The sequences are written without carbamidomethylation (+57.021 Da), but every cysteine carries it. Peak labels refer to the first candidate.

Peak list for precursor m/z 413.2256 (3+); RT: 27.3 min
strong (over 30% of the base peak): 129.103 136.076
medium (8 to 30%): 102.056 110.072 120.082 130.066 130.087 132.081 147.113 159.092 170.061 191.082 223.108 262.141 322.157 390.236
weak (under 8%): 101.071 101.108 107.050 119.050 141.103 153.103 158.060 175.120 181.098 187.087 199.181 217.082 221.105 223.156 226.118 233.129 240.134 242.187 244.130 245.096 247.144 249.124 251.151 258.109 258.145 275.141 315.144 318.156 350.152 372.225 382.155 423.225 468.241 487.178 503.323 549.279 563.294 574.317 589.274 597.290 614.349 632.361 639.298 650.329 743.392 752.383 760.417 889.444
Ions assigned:
| m/z | ion |
|---|---|
| 147.113 | y_1 |
| 262.141 | y_2 |
| 390.236 | y_3 |
| 503.323 | y_4 |
| 632.361 | y_5 |
| 760.417 | y_6 |
| 129.103 | y_1-H2O |
| 130.087 | y_1-NH3 |
| 244.130 | y_2-H2O |
| 372.225 | y_3-H2O |
| 614.349 | y_5-H2O |
| 743.392 | y_6-NH3 |
| 275.141 | b_2-NH3 |
| 589.274 | b_4-NH3 |
| 101.108 | a_1 |
| 101.071 | Imm-Q |
| 102.056 | Imm-E |
| 136.076 | Imm-Y |
| 159.092 | Imm-W |
Peptide candidates:
1. KYWQELKDK	99%
Modifications: none; Calculated monoisotopic mass: 1236.6503 Da; Precursor error: +3.8 ppm; Explained intensity: 53%; Protein match: NADPH-dependent glutamate synthase (sudA, A0A0B7GTF1); Position in protein: 20-28
Likely also present: TPM(+15.99)HLSEFEK (3+, m/z 412.20): y_3 423.225, y_5 639.298, y_6 752.383, y_7 889.444

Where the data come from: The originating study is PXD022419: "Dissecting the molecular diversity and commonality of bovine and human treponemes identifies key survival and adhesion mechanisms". The sample: material: cell pellet. Proteolysis was carried out with trypsin. The experiment used Q Exactive as its mass spectrometer.